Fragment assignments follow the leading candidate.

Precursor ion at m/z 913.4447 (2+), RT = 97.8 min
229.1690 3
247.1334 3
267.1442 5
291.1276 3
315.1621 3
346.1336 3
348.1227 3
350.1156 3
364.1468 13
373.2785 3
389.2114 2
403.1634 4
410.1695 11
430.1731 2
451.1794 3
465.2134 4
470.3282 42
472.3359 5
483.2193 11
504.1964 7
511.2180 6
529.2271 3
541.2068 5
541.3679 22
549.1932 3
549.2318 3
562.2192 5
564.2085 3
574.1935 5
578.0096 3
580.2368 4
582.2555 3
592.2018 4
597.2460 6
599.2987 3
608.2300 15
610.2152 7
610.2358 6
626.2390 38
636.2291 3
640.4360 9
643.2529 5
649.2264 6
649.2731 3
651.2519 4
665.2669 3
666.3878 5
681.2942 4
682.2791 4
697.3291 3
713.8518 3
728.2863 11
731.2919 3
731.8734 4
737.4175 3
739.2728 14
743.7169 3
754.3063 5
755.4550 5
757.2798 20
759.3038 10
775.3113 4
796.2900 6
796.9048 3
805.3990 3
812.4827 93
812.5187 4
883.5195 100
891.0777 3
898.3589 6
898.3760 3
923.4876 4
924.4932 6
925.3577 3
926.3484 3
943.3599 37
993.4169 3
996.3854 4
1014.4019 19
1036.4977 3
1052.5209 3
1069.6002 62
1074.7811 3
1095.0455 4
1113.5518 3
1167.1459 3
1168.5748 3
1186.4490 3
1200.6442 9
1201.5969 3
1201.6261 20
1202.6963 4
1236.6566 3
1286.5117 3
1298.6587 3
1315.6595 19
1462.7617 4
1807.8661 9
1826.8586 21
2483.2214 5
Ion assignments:
mz,ion
373.2785,y3
470.3282,y4
541.3679,y5
640.4360,y6
755.4550,y7
812.4827,y8
883.5195,y9
1069.6002,y10
1200.6442,y11
1315.6595,y12
1462.7617,y13
731.8734,y13 2+
805.3990,y14 2+
364.1468,b3
511.2180,b4
626.2390,b5
757.2798,b6
943.3599,b7
1014.4019,b8
1186.4490,b10
1298.6587,y12-NH3
796.9048,y14-NH3 2+
346.1336,b3-H2O
608.2300,b5-H2O
739.2728,b6-H2O
925.3577,b7-H2O
996.3854,b8-H2O
483.2193,a4
410.1695,int(DFF)
430.1731,int(WAGD)
541.2068,int(FFDM)
Peptide matches:
- TDFFDMWAGDVAPLIK: 99%
Molecular formula: C86H124N18O24S | Theoretical neutral mass: 1824.8757 Da | Error: -0.4 ppm | Share of listed intensity explained: 65% | Precursor neutral mass: 1824.875 Da | Order taken from the database: T1-D2, L14-K16

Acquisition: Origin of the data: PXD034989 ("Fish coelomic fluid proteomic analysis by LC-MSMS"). The protein sample was treated with trypsin for digestion. Instrument used: timsTOF Pro.